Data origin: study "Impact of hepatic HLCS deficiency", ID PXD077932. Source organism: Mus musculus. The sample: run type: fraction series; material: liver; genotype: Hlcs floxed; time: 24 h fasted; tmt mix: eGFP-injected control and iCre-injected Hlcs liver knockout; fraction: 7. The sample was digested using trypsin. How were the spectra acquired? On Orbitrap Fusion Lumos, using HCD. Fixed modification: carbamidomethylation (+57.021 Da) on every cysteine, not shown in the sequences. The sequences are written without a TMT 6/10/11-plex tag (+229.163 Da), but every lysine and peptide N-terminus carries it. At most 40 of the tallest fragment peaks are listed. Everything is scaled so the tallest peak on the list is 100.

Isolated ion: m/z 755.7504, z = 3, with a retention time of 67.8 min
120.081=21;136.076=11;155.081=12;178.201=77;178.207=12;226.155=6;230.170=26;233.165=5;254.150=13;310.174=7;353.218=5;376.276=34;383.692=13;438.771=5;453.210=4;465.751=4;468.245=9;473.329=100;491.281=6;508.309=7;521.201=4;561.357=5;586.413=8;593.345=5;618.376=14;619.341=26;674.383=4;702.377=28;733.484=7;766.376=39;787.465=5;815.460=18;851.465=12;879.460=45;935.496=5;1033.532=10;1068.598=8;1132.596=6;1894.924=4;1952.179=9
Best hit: NFQM[+15.9949]IPGVVDGEFLPK
Est. probability: 0.99
Mods: oxidation on M4 | Molecular formula: C99[13C]8H167N21[15N]2O28S | Monoisotopic mass: 2264.2281 Da | Explained intensity: 68% | Protein match: Carboxylic ester hydrolase (Ces2g, E9PV38) | Protein positions: 307-322 | Taxon: Mus musculus | Observed mass: 2264.229 Da
Assignments: 376.28 y1, 473.33 y2, 586.41 y3, 733.48 y4, 491.28 b2, 619.34 b3, 766.38 b4, 879.46 b5, 1033.53 b7, 1132.60 b8, 702.38 b4-CH4SO, 815.46 b5-CH4SO, 1068.60 b8-CH4SO, 851.47 a5, 155.08 internal PG, 254.15 internal PGV, 353.22 internal PGVV, 468.25 internal PGVVD, 120.08 Imm-F, 230.17 tag ion